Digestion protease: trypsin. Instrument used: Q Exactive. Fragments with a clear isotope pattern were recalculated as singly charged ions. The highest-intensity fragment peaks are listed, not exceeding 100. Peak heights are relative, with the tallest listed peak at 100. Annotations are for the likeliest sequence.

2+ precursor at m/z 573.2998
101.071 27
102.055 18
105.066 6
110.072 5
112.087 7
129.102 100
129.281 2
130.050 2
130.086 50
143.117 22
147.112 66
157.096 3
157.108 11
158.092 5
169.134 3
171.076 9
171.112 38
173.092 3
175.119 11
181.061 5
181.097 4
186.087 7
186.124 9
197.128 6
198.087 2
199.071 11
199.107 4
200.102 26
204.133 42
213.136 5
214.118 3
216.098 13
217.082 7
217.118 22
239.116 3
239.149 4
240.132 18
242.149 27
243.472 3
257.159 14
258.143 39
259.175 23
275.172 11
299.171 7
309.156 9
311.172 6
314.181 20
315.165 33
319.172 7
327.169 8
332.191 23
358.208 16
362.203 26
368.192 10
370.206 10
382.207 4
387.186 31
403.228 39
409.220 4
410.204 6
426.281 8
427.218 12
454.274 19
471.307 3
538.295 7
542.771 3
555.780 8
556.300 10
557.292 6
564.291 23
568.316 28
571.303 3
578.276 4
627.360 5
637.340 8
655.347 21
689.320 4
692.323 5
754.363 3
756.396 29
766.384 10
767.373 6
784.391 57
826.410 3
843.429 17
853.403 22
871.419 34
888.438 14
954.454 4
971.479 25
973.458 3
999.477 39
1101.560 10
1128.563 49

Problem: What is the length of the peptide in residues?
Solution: The peptide has 10 residues.

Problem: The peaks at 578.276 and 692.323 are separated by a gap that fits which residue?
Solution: That is a gap of 114.047, so it matches asparagine (N) (residue mass 114.043).

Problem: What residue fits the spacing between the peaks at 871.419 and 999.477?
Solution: Taking the difference yields 128.058, in agreement with glutamine (Q), residue mass 128.059.

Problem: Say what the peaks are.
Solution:
147.112	y1
275.172	y2
362.203	y3
578.276	y5
692.323	y6
888.438	y8
454.274	b4
568.316	b5
655.347	b6
784.391	b7
871.419	b8
999.477	b9
129.102	y1-H2O
130.086	y1-NH3
257.159	y2-H2O
258.143	y2-NH3
387.186	y7-H2O++
971.479	y9-H2O
637.340	b6-H2O
319.172	b6-H2O++
766.384	b7-H2O
767.373	b7-NH3
853.403	b8-H2O
427.218	b8-H2O++
426.281	a4
756.396	a7
843.429	a8
564.291	precursor-H2O++
311.172	int(PVN)
101.071	imm Q
102.055	imm E
112.087	imm R-NH3

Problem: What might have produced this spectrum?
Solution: RTPVNSESQK (99%)

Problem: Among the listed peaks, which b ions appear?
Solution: b4, b5, b6, b7, b8 and b9.

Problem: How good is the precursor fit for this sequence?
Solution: The calculated m/z comes out at 573.2991, for an error of +1.2 ppm.